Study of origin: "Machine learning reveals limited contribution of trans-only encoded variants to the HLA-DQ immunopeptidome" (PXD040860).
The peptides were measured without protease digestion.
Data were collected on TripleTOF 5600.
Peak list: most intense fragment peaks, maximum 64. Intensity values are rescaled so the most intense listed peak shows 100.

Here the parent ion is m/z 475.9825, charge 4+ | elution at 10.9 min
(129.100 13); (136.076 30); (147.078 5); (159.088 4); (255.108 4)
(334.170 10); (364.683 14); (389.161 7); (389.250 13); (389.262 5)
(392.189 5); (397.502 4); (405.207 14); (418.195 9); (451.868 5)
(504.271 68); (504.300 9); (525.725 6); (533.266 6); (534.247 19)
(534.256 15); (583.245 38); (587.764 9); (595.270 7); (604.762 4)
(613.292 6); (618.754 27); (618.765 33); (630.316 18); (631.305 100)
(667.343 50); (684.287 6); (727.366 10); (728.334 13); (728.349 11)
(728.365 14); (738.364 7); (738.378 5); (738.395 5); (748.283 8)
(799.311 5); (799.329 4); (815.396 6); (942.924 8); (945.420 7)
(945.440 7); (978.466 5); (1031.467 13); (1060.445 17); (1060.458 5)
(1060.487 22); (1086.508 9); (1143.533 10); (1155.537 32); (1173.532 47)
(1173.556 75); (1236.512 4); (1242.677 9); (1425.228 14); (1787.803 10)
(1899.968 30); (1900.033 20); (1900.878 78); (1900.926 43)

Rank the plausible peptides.
IPKNM(ox)HWYSPPERTE (prob. 0.98)

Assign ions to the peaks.
136.076 is imm(Y), 364.683 is y6(2+), 405.207 is y3, 534.256 is y4, 613.292 is y5-H2O, 631.305 is y5, 728.365 is y6, 815.396 is y7, 978.466 is y8, 1086.508 is b8, 1155.537 is b9-H2O, 1173.556 is b9, 1787.803 is y14

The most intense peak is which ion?
m/z 631.305 = y5; the last 5 residues (PERTE), charge 1+.

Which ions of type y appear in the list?
y3, y4, y5, y6, y7, y8 and y14.

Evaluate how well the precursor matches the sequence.
theoretical_mz=475.9807; error=+3.7 ppm.

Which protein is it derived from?
Claudin domain-containing protein 1 (CLDND1, Q9NY35), residues 84 to 98.